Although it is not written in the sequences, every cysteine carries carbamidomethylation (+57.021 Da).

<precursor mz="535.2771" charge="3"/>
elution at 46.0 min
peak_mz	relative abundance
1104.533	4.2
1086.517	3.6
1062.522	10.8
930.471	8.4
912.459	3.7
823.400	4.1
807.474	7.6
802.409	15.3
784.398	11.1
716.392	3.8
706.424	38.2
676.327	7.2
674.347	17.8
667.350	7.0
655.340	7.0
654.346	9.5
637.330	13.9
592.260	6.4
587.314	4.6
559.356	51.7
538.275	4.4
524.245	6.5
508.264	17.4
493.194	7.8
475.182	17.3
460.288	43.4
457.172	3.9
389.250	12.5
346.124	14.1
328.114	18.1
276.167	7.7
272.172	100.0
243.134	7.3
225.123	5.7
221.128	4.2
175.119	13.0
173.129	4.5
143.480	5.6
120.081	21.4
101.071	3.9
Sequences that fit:
- (+42.01)-EVDRIFQSSIDPR | 85%
- another sequence or form | 15%
Modified residues: acetylation on the N-terminus
Monoisotopic mass: 1602.8002 Da
Precursor error: +5.8 ppm
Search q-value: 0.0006
Ions assigned: 175.119 is y1, 272.172 is y2, 587.314 is y5, 674.347 is y6, 667.350 is y11^2+, 655.340 is b5, 802.409 is b6, 930.471 is b7, 1104.533 is b9, 524.245 is b4-H2O, 637.330 is b5-H2O, 784.398 is b6-H2O, 912.459 is b7-H2O, 1086.517 is b9-H2O, 243.134 is a2, 101.071 is immonium Q, 120.081 is immonium F

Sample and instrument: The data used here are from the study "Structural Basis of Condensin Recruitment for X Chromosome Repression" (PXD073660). Sample source (organism): Caenorhabditis elegans. The study asks how the C. elegans dosage compensation condensin IDC is recruited to the X chromosomes and identifies SDC-3 as an adaptor binding the DPY-27 elbow. Purified recombinant condensin IDC subcomplexes and SDC-3 fragments were cross-linked with BS3 and analysed by cross-linking mass spectrometry to support cryo-EM structural modelling. The sample: treatment: BS3 cross-linking; dose: 0.5 mM BS3; extract: in-gel trypsin digest of cross-linked bands. The digestion used trypsin. For these measurements the instrument was Orbitrap Ascend.